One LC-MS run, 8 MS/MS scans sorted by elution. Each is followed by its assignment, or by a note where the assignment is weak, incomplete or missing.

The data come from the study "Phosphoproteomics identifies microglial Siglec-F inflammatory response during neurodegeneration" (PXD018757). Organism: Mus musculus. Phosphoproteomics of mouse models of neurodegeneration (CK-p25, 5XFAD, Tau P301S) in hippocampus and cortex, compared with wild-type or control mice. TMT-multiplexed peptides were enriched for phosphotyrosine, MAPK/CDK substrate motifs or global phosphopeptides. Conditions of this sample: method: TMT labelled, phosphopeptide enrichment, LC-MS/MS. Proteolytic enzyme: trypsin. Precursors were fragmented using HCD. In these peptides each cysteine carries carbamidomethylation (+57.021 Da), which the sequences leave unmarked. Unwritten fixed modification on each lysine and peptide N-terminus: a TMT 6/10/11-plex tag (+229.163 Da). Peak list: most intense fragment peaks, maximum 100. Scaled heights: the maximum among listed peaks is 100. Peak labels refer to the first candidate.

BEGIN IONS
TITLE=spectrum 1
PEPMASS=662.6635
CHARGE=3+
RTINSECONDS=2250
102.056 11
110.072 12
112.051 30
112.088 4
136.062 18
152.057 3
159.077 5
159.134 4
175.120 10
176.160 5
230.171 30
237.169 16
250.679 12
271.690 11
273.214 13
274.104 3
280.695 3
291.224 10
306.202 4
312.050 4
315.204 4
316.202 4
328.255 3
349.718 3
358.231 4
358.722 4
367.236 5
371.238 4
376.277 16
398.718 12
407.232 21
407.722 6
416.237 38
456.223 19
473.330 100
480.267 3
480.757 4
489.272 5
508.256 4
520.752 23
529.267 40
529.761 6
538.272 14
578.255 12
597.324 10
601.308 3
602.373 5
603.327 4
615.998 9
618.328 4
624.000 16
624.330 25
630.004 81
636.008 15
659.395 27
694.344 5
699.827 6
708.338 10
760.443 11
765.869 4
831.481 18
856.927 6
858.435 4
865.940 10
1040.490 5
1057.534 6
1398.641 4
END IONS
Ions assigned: 376.277: y1+, 473.330: y2+, 237.169: y2++, 602.373: y3+, 659.395: y4+, 760.443: y5+, 831.481: y6+, 271.690: b2++, 456.223: b5++, 578.255: b7++, 529.761: y8-NH3++, 306.202: b3-H3PO4++, 349.718: b4-H3PO4++, 407.232: b5-H3PO4++, 1057.534: b7-H3PO4+, 529.267: b7-H3PO4++, 708.338: b11-H3PO4++, 630.004: precursor-H3PO4+++, 159.077: int. TG, 102.056: imm. E, 112.088: imm. R-NH3, 230.171: whole tag
Sequences that fit:
1. RRS(ph)SDEDATGEPK (confidence 0.65)
2. RRSS(ph)DEDATGEPK (confidence 0.30)

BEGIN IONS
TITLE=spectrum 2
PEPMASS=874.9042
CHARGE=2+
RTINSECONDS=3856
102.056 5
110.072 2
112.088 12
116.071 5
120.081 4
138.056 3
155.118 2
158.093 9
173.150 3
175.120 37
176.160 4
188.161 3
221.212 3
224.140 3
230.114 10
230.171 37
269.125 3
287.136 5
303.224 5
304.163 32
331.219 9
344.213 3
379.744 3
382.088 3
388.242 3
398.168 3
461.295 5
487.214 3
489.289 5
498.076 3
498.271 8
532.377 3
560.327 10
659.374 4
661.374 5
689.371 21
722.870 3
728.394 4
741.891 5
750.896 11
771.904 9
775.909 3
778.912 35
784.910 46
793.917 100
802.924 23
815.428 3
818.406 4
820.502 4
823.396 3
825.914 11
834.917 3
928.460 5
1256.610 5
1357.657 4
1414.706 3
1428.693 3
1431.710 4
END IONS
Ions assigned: 175.120: y1+, 304.163: y2+, 659.374: y5+, 331.219: b1+, 388.242: b2+, 489.289: b3+, 560.327: b4+, 689.371: b5+, 158.093: y1-NH3+, 287.136: y2-NH3+, 728.394: y6-H3PO4+, 815.428: y7-H3PO4+, 303.224: a1+, 461.295: a3+, 661.374: a5+, 825.914: precursor-H3PO4++, 230.114: int. GTA, 102.056: imm. E, 112.088: imm. R-NH3, 230.171: whole tag
Sequences that fit:
1. TGTAEM(ox)SS(ph)ILEER (confidence 0.85)
2. TGTAEM(ox)S(ph)SILEER (confidence 0.15)

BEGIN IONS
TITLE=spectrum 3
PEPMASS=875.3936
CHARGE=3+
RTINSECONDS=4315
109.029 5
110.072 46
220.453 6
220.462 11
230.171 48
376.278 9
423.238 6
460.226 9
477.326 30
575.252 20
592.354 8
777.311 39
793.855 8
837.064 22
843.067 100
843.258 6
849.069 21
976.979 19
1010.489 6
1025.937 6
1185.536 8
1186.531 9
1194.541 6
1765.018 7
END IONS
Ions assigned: 376.278: y1+, 477.326: y2+, 592.354: y3+, 460.226: b2+, 575.252: b3+, 777.311: b5+, 110.072: imm. H, 230.171: whole tag
Sequences that fit:
1. DDDSDVHS(ph)PRYSFSDDTK (confidence 0.35)
2. DDDSDVHSPRYSFS(ph)DDTK (confidence 0.20)
3. DDDSDVHSPRY(ph)SFSDDTK (confidence 0.15)
4. DDDSDVHSPRYS(ph)FSDDTK (confidence 0.15)

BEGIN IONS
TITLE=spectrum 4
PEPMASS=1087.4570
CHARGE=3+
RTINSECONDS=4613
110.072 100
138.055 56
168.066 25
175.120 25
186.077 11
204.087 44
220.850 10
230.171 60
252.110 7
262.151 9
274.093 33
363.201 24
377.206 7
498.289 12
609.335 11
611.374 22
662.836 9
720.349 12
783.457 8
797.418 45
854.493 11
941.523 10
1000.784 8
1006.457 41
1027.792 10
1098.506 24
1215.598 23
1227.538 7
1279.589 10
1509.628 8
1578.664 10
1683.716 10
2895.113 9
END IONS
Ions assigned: 175.120: y1+, 262.151: y2+, 363.201: y3+, 609.335: y5+, 797.418: y7+, 1098.506: y10+, 1227.538: y11+, 377.206: b1+, 498.289: b4-CH4SO+, 611.374: b5-CH4SO+, 110.072: imm. H, 230.171: whole tag
Sequences that fit:
1. M(ox)GGAIT(ph)AASCNHSSSM(ox)EEGEDSTFVTSR (confidence 0.30)
2. M(ox)GGAITAASCNHS(ph)SSM(ox)EEGEDSTFVTSR (confidence 0.20)
3. M(ox)GGAITAASCNHSS(ph)SM(ox)EEGEDSTFVTSR (confidence 0.20)
4. M(ox)GGAITAASCNHSSS(ph)M(ox)EEGEDSTFVTSR (confidence 0.15)

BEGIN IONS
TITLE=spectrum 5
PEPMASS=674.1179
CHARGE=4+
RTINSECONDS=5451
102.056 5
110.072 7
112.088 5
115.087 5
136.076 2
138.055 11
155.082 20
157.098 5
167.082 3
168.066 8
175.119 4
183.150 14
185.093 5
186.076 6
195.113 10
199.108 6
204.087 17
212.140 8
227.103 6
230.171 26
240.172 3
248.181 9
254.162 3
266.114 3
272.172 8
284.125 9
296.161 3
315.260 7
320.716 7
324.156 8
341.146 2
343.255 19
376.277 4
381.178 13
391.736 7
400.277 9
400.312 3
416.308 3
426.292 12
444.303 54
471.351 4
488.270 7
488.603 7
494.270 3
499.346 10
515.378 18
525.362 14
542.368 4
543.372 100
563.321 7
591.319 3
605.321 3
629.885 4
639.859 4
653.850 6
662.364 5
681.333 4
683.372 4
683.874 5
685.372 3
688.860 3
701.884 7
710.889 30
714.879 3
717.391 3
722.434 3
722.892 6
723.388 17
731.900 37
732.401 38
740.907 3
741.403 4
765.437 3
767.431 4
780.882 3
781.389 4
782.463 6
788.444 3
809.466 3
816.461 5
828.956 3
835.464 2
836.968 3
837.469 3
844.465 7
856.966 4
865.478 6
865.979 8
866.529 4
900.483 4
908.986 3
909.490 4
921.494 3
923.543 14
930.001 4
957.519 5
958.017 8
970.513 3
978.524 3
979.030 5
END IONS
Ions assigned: 175.119: y1+, 272.172: y2+, 782.463: y7+, 391.736: y7++, 780.882: y14++, 343.255: b1+, 444.303: b2+, 543.372: b3+, 866.529: b6+, 923.543: b7+, 254.162: y2-H2O+, 765.437: y7-NH3+, 639.859: y12-H3PO4++, 683.372: y13-H3PO4++, 731.900: y14-H3PO4++, 788.444: y15-H3PO4++, 836.968: y16-H3PO4++, 865.478: y17-H3PO4++, 930.001: y18-H3PO4++, 978.524: y19-H3PO4++, 426.292: b2-H2O+, 525.362: b3-H2O+, 315.260: a1+, 416.308: a2+, 515.378: a3+, 266.114: int. PEG-H2O, 284.125: int. PEG, 324.156: int. PPE, 381.178: int. PPEG, 591.319: int. PPEGPL, 102.056: imm. E, 112.088: imm. R-NH3, 230.171: whole tag, 683.874: y13-H3PO4++ isotope, 732.401: y14-H3PO4++ isotope, 781.389: y14++ isotope, 837.469: y16-H3PO4++ isotope, 865.979: y17-H3PO4++ isotope, 979.030: y19-H3PO4++ isotope
Sequences that fit:
1. ITVPPEGPLPSSSPRS(ph)PSGLRPR (confidence 0.70)
2. ITVPPEGPLPSSS(ph)PRSPSGLRPR (confidence 0.15)
3. ITVPPEGPLPSS(ph)SPRSPSGLRPR (confidence 0.10)

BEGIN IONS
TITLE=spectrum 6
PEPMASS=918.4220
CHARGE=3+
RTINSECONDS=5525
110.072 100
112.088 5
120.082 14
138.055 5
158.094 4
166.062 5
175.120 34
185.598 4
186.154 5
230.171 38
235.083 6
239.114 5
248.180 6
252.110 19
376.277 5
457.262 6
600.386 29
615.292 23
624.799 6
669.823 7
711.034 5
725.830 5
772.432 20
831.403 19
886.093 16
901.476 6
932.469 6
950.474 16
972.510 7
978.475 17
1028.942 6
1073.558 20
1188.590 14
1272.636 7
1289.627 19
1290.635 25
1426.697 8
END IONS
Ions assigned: 175.120: y1+, 600.386: y6+, 772.432: y8+, 901.476: y9+, 972.510: y10+, 1073.558: y11+, 1188.590: y12+, 1289.627: y13+, 1426.697: y14+, 158.094: y1-NH3+, 457.262: b3-H3PO4+, 831.403: b7-H3PO4+, 978.475: b8-H3PO4+, 615.292: b10-H3PO4++, 239.114: int. HT, 252.110: int. HN, 110.072: imm. H, 112.088: imm. R-NH3, 120.082: imm. F, 230.171: whole tag, 1290.635: y13+ isotope
Sequences that fit:
1. S(ph)ASTESGFHNHTDTAEGDVLAAAR (confidence 0.50)
2. SAS(ph)TESGFHNHTDTAEGDVLAAAR (confidence 0.35)
3. SAST(ph)ESGFHNHTDTAEGDVLAAAR (confidence 0.05)
4. SASTES(ph)GFHNHTDTAEGDVLAAAR (confidence 0.05)

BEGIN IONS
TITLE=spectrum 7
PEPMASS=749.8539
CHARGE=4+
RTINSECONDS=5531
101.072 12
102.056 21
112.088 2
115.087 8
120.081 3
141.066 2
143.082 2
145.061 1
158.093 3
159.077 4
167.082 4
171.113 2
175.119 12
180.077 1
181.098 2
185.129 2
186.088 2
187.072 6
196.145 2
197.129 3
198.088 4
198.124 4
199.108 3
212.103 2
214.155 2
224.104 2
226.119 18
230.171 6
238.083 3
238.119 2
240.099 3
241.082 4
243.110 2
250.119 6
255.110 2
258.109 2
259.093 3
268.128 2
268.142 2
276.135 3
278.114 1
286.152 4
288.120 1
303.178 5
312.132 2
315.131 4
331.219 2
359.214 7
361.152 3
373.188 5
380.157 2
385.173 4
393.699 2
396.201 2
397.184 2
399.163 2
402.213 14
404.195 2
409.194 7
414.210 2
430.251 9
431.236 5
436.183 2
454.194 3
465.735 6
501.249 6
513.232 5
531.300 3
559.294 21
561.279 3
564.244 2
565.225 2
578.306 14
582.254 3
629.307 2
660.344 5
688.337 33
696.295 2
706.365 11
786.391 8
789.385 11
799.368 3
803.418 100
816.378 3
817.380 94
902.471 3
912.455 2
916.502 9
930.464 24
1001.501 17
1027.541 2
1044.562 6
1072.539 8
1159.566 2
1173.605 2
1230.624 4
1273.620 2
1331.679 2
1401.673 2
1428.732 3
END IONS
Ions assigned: 175.119: y1+, 303.178: y2+, 431.236: y3+, 578.306: y4+, 706.365: y5+, 803.418: y6+, 402.213: y6++, 916.502: y7+, 1044.562: y8+, 1173.605: y9+, 1230.624: y10+, 1331.679: y11+, 1428.732: y12+, 359.214: b1+, 430.251: b2+, 559.294: b3+, 688.337: b4+, 817.380: b5+, 930.464: b6+, 1001.501: b7+, 1072.539: b8+, 1159.566: b9+, 1273.620: b11+, 1401.673: b12+, 158.093: y1-NH3+, 286.152: y2-NH3+, 414.210: y3-NH3+, 561.279: y4-NH3+, 786.391: y6-NH3+, 393.699: y6-NH3++, 1027.541: y8-NH3+, 799.368: b5-H2O+, 912.455: b6-H2O+, 331.219: a1+, 531.300: a3+, 660.344: a4+, 789.385: a5+, 902.471: a6+, 115.087: int. AA-CO, 141.066: int. AS-H2O, 143.082: int. AA, 145.061: int. SG, 159.077: int. AS, 171.113: int. PT-CO, 181.098: int. PT-H2O, 185.129: int. LA, 186.088: int. GQ, 187.072: int. GE, 198.124: int. PQ-CO, 199.108: int. PT, 226.119: int. PQ, 240.099: int. EQ-H2O, 241.082: int. EE-H2O, 243.110: int. GGQ, 258.109: int. EQ, 259.093: int. EE, 276.135: int. QF, 288.120: int. TGE, 315.131: int. GEQ, 373.188: int. PQF, 385.173: int. PTGE, 404.195: int. QFQ, 501.249: int. PQFQ, 513.232: int. PTGEQ, 629.307: int. PQFQQ, 101.072: imm. Q, 102.056: imm. E, 112.088: imm. R-NH3, 120.081: imm. F, 230.171: whole tag
Sequences that fit:
1. EAEEELAASGGQS(ph)PTGEQIPQFQQR (confidence 0.98)

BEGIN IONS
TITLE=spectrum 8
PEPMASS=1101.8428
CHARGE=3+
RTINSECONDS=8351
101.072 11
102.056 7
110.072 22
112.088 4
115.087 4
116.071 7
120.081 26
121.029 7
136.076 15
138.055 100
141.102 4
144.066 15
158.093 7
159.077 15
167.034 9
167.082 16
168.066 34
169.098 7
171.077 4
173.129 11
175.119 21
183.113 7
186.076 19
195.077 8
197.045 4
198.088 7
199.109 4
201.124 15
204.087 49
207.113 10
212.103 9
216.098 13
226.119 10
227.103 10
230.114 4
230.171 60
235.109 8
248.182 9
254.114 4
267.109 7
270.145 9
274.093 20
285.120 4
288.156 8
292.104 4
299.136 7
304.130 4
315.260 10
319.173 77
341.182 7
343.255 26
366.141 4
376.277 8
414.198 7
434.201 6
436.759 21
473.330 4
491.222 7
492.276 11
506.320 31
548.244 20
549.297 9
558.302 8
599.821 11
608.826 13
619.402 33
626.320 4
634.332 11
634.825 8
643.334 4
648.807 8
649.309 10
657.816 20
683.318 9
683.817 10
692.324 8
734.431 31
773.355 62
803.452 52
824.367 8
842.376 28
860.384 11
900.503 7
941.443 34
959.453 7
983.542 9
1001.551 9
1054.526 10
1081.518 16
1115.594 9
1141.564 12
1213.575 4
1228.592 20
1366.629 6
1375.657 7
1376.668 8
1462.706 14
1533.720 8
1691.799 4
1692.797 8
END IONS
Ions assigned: 175.119: y1+, 319.173: y3+, 434.201: y4+, 491.222: y5+, 548.244: y6+, 773.355: y8+, 343.255: b1+, 506.320: b2+, 619.402: b3+, 734.431: b4+, 1213.575: b8+, 158.093: y1-NH3+, 842.376: y9-H3PO4+, 941.443: y10-H3PO4+, 1054.526: y11-H3PO4+, 1141.564: y12-H3PO4+, 1228.592: y13-H3PO4+, 1375.657: y14-H3PO4+, 1462.706: y15-H3PO4+, 1691.799: y18-H3PO4+, 803.452: b5-H3PO4+, 900.503: b6-H3PO4+, 1001.551: b7-H3PO4+, 1081.518: b7-H2O+, 1115.594: b8-H3PO4+, 315.260: a1+, 159.077: int. SA, 173.129: int. SI-CO, 183.113: int. SI-H2O, 198.088: int. TN-H2O, 199.109: int. PT, 201.124: int. SI, 207.113: int. SF-CO, 212.103: int. SAA-H2O, 216.098: int. TN, 226.119: int. PQ, 230.114: int. SAA, 235.109: int. SF, 270.145: int. SIS-H2O, 288.156: int. SIS, 414.198: int. PTNT, 101.072: imm. Q, 112.088: imm. R-NH3, 120.081: imm. F, 136.076: imm. Y, 230.171: whole tag, 1376.668: y14-H3PO4+ isotope, 1692.797: y18-H3PO4+ isotope
Sequences that fit:
1. IYIDS(ph)PTNTSISAASFSSLVS(ph)PQGGDGSR (confidence 0.95)